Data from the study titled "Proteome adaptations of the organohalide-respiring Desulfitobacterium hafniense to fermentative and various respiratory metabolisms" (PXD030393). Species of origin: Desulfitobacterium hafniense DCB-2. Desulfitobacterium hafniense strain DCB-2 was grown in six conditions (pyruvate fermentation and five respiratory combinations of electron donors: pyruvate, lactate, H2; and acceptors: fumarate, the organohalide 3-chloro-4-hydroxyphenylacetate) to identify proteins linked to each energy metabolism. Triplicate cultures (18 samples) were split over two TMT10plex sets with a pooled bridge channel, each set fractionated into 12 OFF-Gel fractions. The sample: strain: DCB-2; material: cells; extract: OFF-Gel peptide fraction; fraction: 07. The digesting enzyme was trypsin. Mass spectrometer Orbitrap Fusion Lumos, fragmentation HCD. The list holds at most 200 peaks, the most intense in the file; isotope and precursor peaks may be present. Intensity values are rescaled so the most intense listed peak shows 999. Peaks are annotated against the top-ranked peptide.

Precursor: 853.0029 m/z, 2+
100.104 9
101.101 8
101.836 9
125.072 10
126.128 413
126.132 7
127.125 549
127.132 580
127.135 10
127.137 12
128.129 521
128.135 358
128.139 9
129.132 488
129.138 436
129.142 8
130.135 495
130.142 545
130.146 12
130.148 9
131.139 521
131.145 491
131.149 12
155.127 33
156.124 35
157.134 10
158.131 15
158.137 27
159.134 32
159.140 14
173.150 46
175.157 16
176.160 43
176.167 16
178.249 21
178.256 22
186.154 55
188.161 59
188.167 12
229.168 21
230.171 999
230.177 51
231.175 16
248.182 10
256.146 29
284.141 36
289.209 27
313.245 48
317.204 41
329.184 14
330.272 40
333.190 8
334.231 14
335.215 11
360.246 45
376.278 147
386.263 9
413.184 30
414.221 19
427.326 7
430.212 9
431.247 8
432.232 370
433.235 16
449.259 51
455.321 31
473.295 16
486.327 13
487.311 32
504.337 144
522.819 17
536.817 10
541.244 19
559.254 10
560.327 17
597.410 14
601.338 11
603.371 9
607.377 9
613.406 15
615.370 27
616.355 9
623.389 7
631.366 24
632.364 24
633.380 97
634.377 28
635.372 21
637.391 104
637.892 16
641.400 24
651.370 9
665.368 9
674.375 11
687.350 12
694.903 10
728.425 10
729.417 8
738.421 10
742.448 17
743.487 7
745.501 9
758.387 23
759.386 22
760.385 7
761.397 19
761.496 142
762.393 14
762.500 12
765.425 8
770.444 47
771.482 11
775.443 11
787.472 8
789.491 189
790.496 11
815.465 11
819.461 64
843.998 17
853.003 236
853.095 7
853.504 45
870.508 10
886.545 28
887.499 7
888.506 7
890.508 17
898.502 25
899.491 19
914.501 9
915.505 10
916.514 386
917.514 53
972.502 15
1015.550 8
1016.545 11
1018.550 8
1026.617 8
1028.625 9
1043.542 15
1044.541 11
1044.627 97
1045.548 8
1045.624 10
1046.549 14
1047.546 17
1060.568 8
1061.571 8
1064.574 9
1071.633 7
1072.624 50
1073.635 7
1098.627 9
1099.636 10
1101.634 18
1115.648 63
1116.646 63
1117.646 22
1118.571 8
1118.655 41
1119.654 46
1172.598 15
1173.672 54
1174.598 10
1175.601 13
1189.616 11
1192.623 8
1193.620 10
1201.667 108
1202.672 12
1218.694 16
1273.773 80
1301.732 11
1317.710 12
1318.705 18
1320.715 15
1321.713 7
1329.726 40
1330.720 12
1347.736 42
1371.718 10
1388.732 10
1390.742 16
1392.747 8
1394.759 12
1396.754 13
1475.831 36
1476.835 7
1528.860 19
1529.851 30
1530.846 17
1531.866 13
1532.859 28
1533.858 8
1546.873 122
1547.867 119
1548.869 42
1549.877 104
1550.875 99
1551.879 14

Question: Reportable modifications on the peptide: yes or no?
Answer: Yes. The peptide carries the following: a TMT 6/10/11-plex tag on the N-terminus, a TMT 6/10/11-plex tag on K3 and a TMT 6/10/11-plex tag on K8.

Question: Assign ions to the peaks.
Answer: 376.278 [y1], 504.337 [y2], 633.380 [y3], 819.461 [y4], 916.514 [y5], 1273.773 [y6], 637.391 [y6^2+], 694.903 [y7^2+], 317.204 [b1], 432.232 [b2], 789.491 [b3], 886.545 [b4], 1072.624 [b5], 536.817 [b5^2+], 1201.667 [b6], 601.338 [b6^2+], 1329.726 [b7], 665.368 [b7^2+], 486.327 [y2-H2O], 487.311 [y2-NH3], 615.370 [y3-H2O], 616.355 [y3-NH3], 898.502 [y5-H2O], 899.491 [y5-NH3], 414.221 [b2-H2O], 771.482 [b3-H2O], 289.209 [a1], 761.496 [a3], 1044.627 [a5], 1173.672 [a6], 1301.732 [a7], 843.998 [precursor-H2O^2+], 853.003 [precursor^2+], 256.146 [int(PW-CO)], 284.141 [int(PW)], 413.184 [int(PWE)], 427.326 [int(K[TMT6plex]P-CO)], 455.321 [int(K[TMT6plex]P)], 473.295 [int(DK[TMT6plex])], 541.244 [int(PWEQ)], 641.400 [int(K[TMT6plex]PW)], 770.444 [int(K[TMT6plex]PWE)], 230.171 [cleaved tag], 126.128 [tag reporter], 126.132 [tag reporter], 127.125 [tag reporter], 127.132 [tag reporter], 127.135 [tag reporter], 127.137 [tag reporter], 128.129 [tag reporter], 128.135 [tag reporter], 128.139 [tag reporter], 129.132 [tag reporter], 129.138 [tag reporter], 129.142 [tag reporter], 130.135 [tag reporter], 130.142 [tag reporter], 130.146 [tag reporter], 130.148 [tag reporter], 131.139 [tag reporter], 131.145 [tag reporter], 131.149 [tag reporter], 231.175 [cleaved tag 13C], 433.235 [b2 13C], 634.377 [y3 13C], 637.892 [y6^2+ 13C], 762.500 [a3 13C], 790.496 [b3 13C], 853.504 [precursor^2+ 13C], 917.514 [y5 13C], 1045.624 [a5 13C], 1073.635 [b5 13C], 1202.672 [b6 13C], 1330.720 [b7 13C]

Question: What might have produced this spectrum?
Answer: [TMT6plex]-SDK[TMT6plex]PWEQK[TMT6plex], probability 99%